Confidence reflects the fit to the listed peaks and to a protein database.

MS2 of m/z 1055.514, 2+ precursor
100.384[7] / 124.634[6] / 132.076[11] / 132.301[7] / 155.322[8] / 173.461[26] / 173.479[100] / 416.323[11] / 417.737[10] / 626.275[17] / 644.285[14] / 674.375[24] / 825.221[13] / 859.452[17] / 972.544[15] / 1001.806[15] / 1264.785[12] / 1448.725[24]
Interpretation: TTTTADAPDYTLANPDTLTK (60%)
Precursor neutral mass: 2109.013 Da
Identified fragments:
100.384[7] = none / 124.634[6] = none / 132.076[11] = none / 132.301[7] = none / 155.322[8] = none / 173.461[26] = none / 173.479[100] = none / 416.323[11] = none / 417.737[10] = none / 626.275[17] = none / 644.285[14] = b7-H2O / 674.375[24] = y6 / 825.221[13] = none / 859.452[17] = y8 / 972.544[15] = y9 / 1001.806[15] = none / 1264.785[12] = none / 1448.725[24] = y13

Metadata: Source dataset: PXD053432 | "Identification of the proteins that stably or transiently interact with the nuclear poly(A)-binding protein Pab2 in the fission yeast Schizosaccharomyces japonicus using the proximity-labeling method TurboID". Taxonomy: Schizosaccharomyces japonicus. The sample: material: vegetative cells; genotype: Pab2-TurboID fusion; treatment: bait: Pab2-TurboID proximity labeling; extract: streptavidin enrichment of biotinylated proteins. Proteins were proteolysed with trypsin. MS2 spectra: HCD, acquired on Orbitrap Fusion.